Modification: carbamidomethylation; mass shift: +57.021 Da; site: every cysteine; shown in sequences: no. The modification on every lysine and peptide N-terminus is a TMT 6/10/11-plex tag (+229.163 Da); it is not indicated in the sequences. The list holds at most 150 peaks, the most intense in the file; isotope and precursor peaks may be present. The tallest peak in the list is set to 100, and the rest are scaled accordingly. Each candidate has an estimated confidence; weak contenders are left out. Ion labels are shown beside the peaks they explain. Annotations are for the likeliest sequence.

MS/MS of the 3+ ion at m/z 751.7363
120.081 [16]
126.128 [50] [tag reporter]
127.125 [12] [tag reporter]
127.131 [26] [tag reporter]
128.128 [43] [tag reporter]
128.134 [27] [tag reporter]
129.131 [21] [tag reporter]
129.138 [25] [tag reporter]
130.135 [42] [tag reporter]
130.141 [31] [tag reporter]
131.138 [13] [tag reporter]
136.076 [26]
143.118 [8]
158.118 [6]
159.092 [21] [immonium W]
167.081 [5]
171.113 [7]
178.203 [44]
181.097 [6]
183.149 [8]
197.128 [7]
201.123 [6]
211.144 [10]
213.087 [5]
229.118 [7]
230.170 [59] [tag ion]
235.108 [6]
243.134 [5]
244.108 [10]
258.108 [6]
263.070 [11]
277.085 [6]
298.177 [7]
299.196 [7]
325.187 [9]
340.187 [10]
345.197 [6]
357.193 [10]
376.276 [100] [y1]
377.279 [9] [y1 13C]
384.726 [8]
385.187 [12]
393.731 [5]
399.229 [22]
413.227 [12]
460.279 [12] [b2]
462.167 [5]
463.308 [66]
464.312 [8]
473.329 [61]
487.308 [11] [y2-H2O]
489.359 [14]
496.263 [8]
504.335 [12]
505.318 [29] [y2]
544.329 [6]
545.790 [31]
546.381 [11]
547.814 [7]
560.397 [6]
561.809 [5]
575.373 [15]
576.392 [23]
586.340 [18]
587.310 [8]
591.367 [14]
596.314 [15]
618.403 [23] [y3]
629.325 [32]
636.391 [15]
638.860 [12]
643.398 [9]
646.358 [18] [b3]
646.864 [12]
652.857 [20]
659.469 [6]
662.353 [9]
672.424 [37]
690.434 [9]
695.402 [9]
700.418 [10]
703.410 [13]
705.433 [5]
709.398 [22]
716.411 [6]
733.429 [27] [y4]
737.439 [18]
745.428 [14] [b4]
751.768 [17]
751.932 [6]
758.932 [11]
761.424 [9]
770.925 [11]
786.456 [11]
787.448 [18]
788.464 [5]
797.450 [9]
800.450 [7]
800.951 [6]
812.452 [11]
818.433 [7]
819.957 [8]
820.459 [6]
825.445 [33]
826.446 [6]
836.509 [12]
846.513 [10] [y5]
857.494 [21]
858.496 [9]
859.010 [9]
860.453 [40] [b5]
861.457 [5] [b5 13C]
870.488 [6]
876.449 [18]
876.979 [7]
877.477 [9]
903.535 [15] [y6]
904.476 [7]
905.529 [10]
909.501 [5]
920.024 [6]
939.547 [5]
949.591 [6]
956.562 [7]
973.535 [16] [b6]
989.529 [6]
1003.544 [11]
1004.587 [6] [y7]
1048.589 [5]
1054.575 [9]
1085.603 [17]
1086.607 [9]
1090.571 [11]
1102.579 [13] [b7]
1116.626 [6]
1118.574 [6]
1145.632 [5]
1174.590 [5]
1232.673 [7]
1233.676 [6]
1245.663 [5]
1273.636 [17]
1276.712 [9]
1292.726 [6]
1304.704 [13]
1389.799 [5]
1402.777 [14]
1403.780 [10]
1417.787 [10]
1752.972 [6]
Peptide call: MVWVDLEM[+15.9949]TGLDIEK [firm]
Molecular formula: C95[13C]8H167N19[15N]2O30S2 | Calculated mass: 2252.1838 Da | Explained intensity: 34% | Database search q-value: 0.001 | From protein: Oligoribonuclease, mitochondrial (Rexo2, Q9D8S4) | Measured neutral mass: 2252.187 Da
Apparently also in the isolation window: LGADVTAVEFLGHVGGIGIDM[+15.9949]EISK [z=4] - 463.31 is y2, 576.39 is y3, 586.34 is b4, 705.43 is y4, 786.46 is b6, 857.49 is b7, 956.56 is b8, 1085.60 is b9, 1232.67 is b10, 1402.78 is b12

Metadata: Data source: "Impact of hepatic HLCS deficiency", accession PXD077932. Material from Mus musculus was analysed. The sample: run type: fraction series; material: liver; genotype: Hlcs floxed; time: 24 h fasted; tmt mix: eGFP-injected control and iCre-injected Hlcs liver knockout; fraction: 9. Proteins were digested with trypsin. The spectra come from Orbitrap Fusion Lumos, and fragmentation was by HCD.